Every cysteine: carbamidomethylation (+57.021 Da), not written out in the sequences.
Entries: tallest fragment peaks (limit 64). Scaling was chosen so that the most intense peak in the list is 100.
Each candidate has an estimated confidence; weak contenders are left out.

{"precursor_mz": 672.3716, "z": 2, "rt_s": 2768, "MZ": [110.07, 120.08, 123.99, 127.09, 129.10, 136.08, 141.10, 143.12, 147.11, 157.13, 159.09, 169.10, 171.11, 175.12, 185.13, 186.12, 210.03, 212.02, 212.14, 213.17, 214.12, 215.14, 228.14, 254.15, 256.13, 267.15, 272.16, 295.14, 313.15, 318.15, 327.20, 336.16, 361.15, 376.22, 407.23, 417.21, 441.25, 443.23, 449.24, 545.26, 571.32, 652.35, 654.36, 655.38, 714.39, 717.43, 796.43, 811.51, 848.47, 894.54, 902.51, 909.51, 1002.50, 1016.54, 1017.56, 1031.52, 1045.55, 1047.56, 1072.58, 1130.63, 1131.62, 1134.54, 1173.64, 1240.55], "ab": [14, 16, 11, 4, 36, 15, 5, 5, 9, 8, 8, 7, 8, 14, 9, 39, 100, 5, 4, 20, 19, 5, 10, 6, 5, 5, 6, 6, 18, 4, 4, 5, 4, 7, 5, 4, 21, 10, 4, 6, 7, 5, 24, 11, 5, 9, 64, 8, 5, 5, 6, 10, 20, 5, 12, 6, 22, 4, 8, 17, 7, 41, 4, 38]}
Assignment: VATYLPQPEGLR
Probability correct: 99%
Modifications: none
Chemical formula: C61H98N16O18
Theoretical neutral mass: 1342.7245 Da
Error: +3.1 ppm
Matched intensity: 18%
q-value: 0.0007
Protein match: Tenascin isoform X1 (tnca, A0AB32TRK9)
Residues: 677-688
Organism: Danio rerio
Neutral mass: 1342.729 Da
Explained peaks: Imm-Y (136.08), a2 (143.12), b2 (171.11), y1 (175.12), b3-18 (254.15), b3 (272.16), b4-18 (417.21), y5 (571.32), y7 (796.43), y8 (909.51), y9 (1072.58), y10 (1173.64)

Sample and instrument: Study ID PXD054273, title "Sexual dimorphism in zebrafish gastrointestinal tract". Source organism: Danio rerio. Sample details: material: gastrointestinal tract. Digestion protease: trypsin. MS2 spectra: HCD, acquired on Q Exactive HF.